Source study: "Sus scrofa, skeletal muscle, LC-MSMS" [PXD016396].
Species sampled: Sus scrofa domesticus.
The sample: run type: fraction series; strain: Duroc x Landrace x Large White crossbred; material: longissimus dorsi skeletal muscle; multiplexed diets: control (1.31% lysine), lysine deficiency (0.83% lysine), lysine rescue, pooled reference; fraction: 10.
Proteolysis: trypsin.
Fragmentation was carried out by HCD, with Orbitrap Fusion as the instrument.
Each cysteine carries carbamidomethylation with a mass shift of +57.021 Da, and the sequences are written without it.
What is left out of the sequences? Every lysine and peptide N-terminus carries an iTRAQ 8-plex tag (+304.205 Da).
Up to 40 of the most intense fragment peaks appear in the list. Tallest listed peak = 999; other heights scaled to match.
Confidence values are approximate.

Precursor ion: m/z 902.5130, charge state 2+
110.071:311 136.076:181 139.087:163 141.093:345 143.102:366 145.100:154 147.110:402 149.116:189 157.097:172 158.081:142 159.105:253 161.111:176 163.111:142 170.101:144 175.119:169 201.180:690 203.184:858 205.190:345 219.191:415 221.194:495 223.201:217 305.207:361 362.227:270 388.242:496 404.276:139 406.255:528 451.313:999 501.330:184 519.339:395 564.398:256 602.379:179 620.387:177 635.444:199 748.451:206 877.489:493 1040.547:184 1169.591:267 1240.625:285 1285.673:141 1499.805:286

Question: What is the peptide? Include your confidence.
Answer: TITQEYEAIK - very strong, 99%

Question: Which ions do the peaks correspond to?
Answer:
451.31	y(1)
406.26	b(1)
877.49	b(5)
519.34	b(2)
305.21	cleaved tag
1240.63	b(8)
1169.59	b(7)
564.40	y(2)
748.45	b(4)
1040.55	b(6)
501.33	b(2)-H2O
136.08	imm(Y)
602.38	b(3)-H2O
620.39	b(3)
1285.67	y(8)

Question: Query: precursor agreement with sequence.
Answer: By calculation the m/z is 902.5192, which means an error of -6.9 ppm.